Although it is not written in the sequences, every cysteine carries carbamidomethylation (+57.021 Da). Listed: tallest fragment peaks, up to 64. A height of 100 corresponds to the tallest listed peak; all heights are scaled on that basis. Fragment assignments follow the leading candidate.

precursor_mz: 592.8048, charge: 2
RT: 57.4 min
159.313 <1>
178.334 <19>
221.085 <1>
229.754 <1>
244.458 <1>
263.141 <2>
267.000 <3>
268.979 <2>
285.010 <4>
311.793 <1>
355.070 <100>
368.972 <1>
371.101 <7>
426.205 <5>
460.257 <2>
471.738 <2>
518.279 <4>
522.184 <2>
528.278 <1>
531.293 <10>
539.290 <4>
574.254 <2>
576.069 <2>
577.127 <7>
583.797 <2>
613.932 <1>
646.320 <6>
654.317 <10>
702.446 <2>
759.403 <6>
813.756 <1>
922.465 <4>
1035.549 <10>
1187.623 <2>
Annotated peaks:
263.141: y2 +LM
426.205: y3 +Y
539.290: y4 +I
654.317: y5 +D
460.257: b4
531.293: b5 +A
646.320: b6 +D
759.403: b7 +I
922.465: b8 +Y
1035.549: b9 +L
583.797: precursor-H2O 2+
Best candidate: AIQFADIYLM
Certainty: 0.99
Molecular formula: C56H85N11O15S
Share of listed intensity explained: 27%
Bond coverage: 6 of 9
Protein match: Glycerol-3-phosphate dehydrogenase [NAD(P)+] (gpsA, P64190)
Measured neutral mass: 1183.595 Da
Specificity: one end was not made by the enzyme

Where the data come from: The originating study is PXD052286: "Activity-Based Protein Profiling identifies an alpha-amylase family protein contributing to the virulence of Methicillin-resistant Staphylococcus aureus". The material is from Staphylococcus aureus. The sample: strain: USA300 JE2; material: cells; medium: tryptic soy agar with 100 mM MgCl2; time: 24 h growth; extract: streptavidin enrichment of probe-labelled proteins. Enzyme: trypsin. MS/MS on LTQ Orbitrap, fragmentation by CID.